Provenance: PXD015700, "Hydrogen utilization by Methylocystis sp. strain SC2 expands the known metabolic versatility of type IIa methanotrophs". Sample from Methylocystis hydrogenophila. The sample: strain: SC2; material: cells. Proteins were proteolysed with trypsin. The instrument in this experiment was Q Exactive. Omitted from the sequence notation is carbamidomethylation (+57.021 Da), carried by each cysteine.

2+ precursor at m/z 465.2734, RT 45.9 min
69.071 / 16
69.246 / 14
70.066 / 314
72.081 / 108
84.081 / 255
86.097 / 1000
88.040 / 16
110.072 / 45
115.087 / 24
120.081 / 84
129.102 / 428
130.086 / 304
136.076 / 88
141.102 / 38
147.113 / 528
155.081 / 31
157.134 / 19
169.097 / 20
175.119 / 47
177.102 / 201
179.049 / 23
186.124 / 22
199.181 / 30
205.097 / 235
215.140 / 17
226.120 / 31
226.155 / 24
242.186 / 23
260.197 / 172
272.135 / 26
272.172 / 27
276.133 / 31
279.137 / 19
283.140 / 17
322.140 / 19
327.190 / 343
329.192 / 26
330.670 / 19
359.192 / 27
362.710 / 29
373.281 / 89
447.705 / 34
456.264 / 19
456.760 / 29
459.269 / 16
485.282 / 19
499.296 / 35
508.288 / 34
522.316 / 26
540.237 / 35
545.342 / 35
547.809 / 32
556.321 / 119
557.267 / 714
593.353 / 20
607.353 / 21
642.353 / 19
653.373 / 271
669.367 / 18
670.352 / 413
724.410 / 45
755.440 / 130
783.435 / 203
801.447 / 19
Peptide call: RDGLDILK 0.60; or RDGIDILK 0.35
I/L variants: identical fragment masses.
Peak assignments (best match):
84.081: immonium K-NH3
86.097: immonium L/I
88.040: immonium D
129.102: y1-H2O
130.086: y1-NH3
147.113: y1
242.186: y2-H2O
260.197: y2
272.135: b2
279.137: b5^2+
373.281: y3
456.264: p-H2O^2+
456.760: p-NH3^2+
540.237: b5-NH3
557.267: b5
642.353: a6
670.352: b6
755.440: a7
783.435: b7
Probable co-eluting peptide: GFAPGGIGPR (2+, m/z 464.75): y1 175.119, b2 205.097, y2 272.172, b3 276.133, y3 329.192, y5 499.296, y6 556.321, y7 653.373, y8 724.410